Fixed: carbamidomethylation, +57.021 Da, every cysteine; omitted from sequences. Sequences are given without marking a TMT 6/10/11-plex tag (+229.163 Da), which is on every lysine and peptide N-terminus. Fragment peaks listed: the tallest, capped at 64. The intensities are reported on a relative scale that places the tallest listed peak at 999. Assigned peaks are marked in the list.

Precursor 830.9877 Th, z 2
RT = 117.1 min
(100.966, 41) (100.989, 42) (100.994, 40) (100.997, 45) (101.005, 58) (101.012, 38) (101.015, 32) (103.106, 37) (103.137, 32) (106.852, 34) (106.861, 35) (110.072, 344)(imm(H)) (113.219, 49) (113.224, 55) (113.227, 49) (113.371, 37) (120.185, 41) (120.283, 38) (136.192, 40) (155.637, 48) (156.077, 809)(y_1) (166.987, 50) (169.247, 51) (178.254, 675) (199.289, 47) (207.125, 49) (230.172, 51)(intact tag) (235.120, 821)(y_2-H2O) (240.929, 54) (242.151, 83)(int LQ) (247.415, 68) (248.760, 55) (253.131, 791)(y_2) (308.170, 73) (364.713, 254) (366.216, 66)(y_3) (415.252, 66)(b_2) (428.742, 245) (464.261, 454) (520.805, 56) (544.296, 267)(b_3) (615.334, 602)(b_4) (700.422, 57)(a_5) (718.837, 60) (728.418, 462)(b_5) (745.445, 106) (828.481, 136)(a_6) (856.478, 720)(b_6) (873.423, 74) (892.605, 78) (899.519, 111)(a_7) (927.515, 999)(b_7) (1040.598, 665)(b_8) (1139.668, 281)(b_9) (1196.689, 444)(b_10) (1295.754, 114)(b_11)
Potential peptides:
  GQEALQALVGVLPH | 0.99
PTMs: only the fixed ones
Formula: C72[13C]4H126N19[15N]O21
Precursor mass error: +5.9 ppm
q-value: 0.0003
Protein: Methyl-accepting chemotaxis sensory transducer (Dhaf_1521, B8FP48)
Location: 6-19
Precursor neutral mass: 1659.961 Da

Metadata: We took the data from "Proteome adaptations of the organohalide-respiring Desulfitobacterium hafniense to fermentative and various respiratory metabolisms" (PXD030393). Sample from Desulfitobacterium hafniense DCB-2. Recorded for this sample: strain: DCB-2; material: cells; extract: OFF-Gel peptide fraction; fraction: 05. Digestion enzyme: trypsin. Spectra were recorded on Orbitrap Fusion Lumos using HCD fragmentation.